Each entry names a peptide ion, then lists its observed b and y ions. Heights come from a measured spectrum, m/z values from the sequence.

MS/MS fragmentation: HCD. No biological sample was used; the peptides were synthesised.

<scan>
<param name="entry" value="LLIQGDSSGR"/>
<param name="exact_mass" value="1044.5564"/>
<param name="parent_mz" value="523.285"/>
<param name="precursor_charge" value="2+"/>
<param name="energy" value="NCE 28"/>
<mz>175.119 227.175 232.140 319.172 340.259 353.659 406.204 410.201 466.743 468.318 521.231 578.253 706.311 819.396 932.480</mz>
<intensity>10 899 20 30 130 130 140 490 50 40 70 919 999 849 80</intensity>
<ann>"y1" "b2" "y2" "y3" "b3" "y7++" "y4" "y8++" "y9++" "b4" "y5" "y6" "y7" "y8" "y9"</ann>
</scan>

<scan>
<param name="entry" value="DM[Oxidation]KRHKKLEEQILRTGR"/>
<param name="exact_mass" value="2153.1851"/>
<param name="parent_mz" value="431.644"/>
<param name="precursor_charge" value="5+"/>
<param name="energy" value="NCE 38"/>
<mz>175.119 232.140 239.157 245.148 301.690 333.188 358.232 406.713 422.262 448.265 486.783 489.289 490.963 527.303 536.650 551.304 602.373 607.846 671.894</mz>
<intensity>929 140 70 110 669 440 999 30 649 40 589 50 40 60 60 390 120 270 100</intensity>
<ann>"y1" "y2" "y6+++" "y4++" "y5++" "y3" "y6++" "b6++" "y7++" "y11+++" "y8++" "y4" "y12+++" "b8++" "y13+++" "y9++" "y5" "y10++" "y11++"</ann>
</scan>

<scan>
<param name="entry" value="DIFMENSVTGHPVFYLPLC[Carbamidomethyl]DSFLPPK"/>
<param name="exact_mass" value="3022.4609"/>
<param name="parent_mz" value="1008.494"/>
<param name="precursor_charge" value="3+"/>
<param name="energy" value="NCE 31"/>
<mz>147.113 229.118 244.166 341.218 376.187 454.302 482.234 587.302 636.270 643.844 688.403 803.430 963.460 1076.544 1173.597 1194.606 1231.541 1259.128 1286.681 1324.648 1398.182 1427.662 1449.745 1574.731 1596.813 1737.794 1792.934 1850.878</mz>
<intensity>30 330 190 999 270 50 20 100 20 10 50 20 40 20 200 20 30 20 30 20 20 10 20 10 20 20 40 10</intensity>
<ann>"y1" "b2" "y2" "y3" "b3" "y4" "y8++" "y10++" "b5" "y11++" "y6" "y7" "y8" "y9" "y10" "y21++" "b11" "y22++" "y11" "y23++" "y24++" "b13" "y12" "b14" "y13" "b15" "y15" "b16"</ann>
</scan>

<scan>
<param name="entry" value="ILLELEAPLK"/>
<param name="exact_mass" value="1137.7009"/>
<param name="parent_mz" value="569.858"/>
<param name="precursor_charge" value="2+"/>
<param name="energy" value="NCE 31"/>
<mz>147.113 227.175 260.197 340.259 357.250 428.287 456.774 469.302 557.329 670.413 782.466 799.456 912.540 1025.624</mz>
<intensity>40 500 20 50 440 250 30 40 120 320 20 430 999 190</intensity>
<ann>"y1" "b2" "y2" "b3" "y3" "y4" "y8++" "b4" "y5" "y6" "b7" "y7" "y8" "y9"</ann>
</scan>

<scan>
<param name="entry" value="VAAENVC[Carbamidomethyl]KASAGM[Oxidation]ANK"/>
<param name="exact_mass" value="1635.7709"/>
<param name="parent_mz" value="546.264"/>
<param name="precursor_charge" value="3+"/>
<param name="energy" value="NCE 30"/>
<mz>147.113 171.113 242.150 261.156 332.193 447.229 485.235 527.244 536.250 576.779 584.304 607.287 633.800 694.319 698.321 733.840 765.356 769.359 893.451 1053.482 1152.550</mz>
<intensity>20 330 50 40 30 20 30 80 70 60 20 70 240 120 170 999 110 719 40 90 20</intensity>
<ann>"y1" "b2" "b3" "y2" "y3" "y9++" "b5" "y10++" "y5" "y11++" "b6" "y6" "y12++" "y7" "y13++" "y14++" "y8" "y15++" "y9" "y10" "y11"</ann>
</scan>

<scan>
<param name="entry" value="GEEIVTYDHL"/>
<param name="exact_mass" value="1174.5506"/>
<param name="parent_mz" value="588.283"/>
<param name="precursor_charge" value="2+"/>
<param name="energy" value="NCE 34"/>
<mz>132.102 187.071 269.161 316.114 384.188 429.198 528.266 547.251 648.299 747.367 860.451 989.494</mz>
<intensity>190 999 539 689 320 60 60 240 689 809 220 150</intensity>
<ann>"y1" "b2" "y2" "b3" "y3" "b4" "b5" "y4" "y5" "y6" "y7" "y8"</ann>
</scan>

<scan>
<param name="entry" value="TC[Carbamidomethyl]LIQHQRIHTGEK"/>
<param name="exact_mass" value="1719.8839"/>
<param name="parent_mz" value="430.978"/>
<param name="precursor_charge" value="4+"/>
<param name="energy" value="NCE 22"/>
<mz>147.113 217.616 262.086 369.200 375.170 411.886 429.896 434.225 449.581 484.767 487.276 525.600 540.619 553.297 617.326 673.868</mz>
<intensity>30 10 140 20 20 20 20 20 140 50 999 60 519 100 120 70</intensity>
<ann>"y1" "y4++" "b2" "y9+++" "b3" "y10+++" "b10+++" "y4" "y11+++" "y8++" "y12+++" "b13+++" "y13+++" "y9++" "y10++" "y11++"</ann>
</scan>